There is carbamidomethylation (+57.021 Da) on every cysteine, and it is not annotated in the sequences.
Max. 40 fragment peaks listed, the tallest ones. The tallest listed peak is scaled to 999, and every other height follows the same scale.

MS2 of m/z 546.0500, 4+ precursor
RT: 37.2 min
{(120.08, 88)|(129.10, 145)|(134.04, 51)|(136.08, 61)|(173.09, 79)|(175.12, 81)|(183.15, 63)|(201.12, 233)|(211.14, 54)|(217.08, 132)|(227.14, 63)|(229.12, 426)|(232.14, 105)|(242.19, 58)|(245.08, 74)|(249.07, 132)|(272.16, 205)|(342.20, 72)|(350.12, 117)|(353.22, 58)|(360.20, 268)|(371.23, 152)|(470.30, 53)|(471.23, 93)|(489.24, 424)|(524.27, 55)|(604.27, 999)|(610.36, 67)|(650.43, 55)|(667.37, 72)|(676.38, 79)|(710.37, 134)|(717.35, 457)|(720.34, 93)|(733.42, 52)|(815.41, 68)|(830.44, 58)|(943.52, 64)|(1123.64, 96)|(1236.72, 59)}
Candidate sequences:
1) VELKDQ(deam)TKPTPLILDEQGR, 0.98
Formula: C95H161N25O33 | Calculated mass: 2180.1689 Da | Protein match: U4/U6 small nuclear ribonucleoprotein Prp3 (PRPF3, O43395) | Taxon: Homo sapiens | Precursor neutral mass: 2180.171 Da | Residues whose order the peaks leave open: V1-E2, D5-T7, P9-L12
Assignments:
{(120.08, 88) unknown|(129.10, 145) unknown|(134.04, 51) unknown|(136.08, 61) unknown|(173.09, 79) unknown|(175.12, 81) y1|(183.15, 63) internal PL-CO|(201.12, 233) a2|(211.14, 54) internal PL|(217.08, 132) internal DQ(deam)-CO|(227.14, 63) b4-NH3^2|(229.12, 426) b2|(232.14, 105) y2|(242.19, 58) internal LK|(245.08, 74) internal DQ(deam)|(249.07, 132) unknown|(272.16, 205) unknown|(342.20, 72) b3|(350.12, 117) unknown|(353.22, 58) internal ELK-H2O|(360.20, 268) y3|(371.23, 152) internal ELK|(470.30, 53) b4|(471.23, 93) y4-H2O|(489.24, 424) y4|(524.27, 55) unknown|(604.27, 999) y5|(610.36, 67) unknown|(650.43, 55) unknown|(667.37, 72) b12-H2O^2|(676.38, 79) b12^2|(710.37, 134) unknown|(717.35, 457) y6|(720.34, 93) unknown|(733.42, 52) unknown|(815.41, 68) b7|(830.44, 58) y7|(943.52, 64) b8|(1123.64, 96) unknown|(1236.72, 59) unknown}

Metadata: The analysed material came from Homo sapiens. The digestion used trypsin. Fragmentation technique: HCD.